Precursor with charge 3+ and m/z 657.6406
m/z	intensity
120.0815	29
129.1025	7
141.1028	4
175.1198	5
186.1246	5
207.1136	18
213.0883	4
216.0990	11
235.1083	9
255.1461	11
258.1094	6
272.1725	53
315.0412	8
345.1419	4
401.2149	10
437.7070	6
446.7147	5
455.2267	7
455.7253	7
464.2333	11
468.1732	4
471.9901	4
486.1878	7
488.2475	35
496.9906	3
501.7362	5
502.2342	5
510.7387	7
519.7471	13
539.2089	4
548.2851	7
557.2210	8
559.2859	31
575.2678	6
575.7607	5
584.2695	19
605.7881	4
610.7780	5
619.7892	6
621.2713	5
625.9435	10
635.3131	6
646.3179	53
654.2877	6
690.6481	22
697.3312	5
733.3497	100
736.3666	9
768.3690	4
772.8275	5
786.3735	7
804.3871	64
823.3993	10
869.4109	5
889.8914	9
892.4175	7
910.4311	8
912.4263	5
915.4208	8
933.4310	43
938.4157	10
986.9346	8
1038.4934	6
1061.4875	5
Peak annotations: 120.0815 is immonium F, 175.1198 is y1, 186.1246 is int(GK), 207.1136 is a2, 216.0990 is int(QS), 235.1083 is b2, 255.1461 is y2-17, 258.1094 is int(QE), 272.1725 is y2, 345.1419 is int(SQE), 401.2149 is y3, 446.7147 is b9-18^2+, 488.2475 is y4, 510.7387 is b10-18^2+, 519.7471 is b10^2+, 548.2851 is b5, 559.2859 is y5, 575.2678 is b11-18^2+, 575.7607 is b11-17^2+, 584.2695 is b11^2+, 610.7780 is b12-18^2+, 619.7892 is b12^2+, 635.3131 is b6, 646.3179 is y6, 733.3497 is y7, 736.3666 is b7, 786.3735 is y8-18, 804.3871 is y8, 823.3993 is b8, 889.8914 is b18-18^2+, 892.4175 is b9-18, 910.4311 is b9, 912.4263 is y18^2+, 915.4208 is y9-18, 933.4310 is y9, 1038.4934 is b10, 1061.4875 is y10
Best match: FSGKQSTSSQEASSASEPR 99%
Modified residues: none
Calculated mass: 1969.8977 Da
Precursor mass error: +1.1 ppm
Explained intensity: 78%
Backbone bonds with an ion: 16 of 18
From protein: Protein cordon-bleu (COBL, O75128)
Protein's organism: Homo sapiens

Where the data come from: Sample from Homo sapiens. Spectra were acquired by HCD fragmentation.